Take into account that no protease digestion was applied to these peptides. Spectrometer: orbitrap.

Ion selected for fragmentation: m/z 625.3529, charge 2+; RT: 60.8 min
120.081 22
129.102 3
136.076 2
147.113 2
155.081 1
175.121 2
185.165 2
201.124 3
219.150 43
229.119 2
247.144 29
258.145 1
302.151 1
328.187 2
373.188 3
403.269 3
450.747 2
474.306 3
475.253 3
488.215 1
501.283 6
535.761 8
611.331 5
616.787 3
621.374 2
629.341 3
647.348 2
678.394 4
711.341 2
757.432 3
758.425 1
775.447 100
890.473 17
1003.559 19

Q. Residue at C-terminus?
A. K, lysine.

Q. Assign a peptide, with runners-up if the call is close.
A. FVIDPGFAKQK
Conf.: 99%

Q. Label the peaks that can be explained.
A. 120.081 Imm-F; 129.102 y1-H2O; 147.113 y1; 155.081 int(PG); 201.124 int(ID-CO); 219.150 a2; 229.119 int(ID); 247.144 b2; 258.145 y2-NH3; 302.151 int(PGF); 328.187 int(VID); 373.188 int(PGFA); 403.269 y3; 474.306 y4; 475.253 b4; 501.283 int(PGFAK); 621.374 y5; 629.341 int(PGFAKQ); 678.394 y6; 758.425 y7-NH3; 775.447 y7; 890.473 y8; 1003.559 y9

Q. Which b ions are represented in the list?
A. b2 and b4.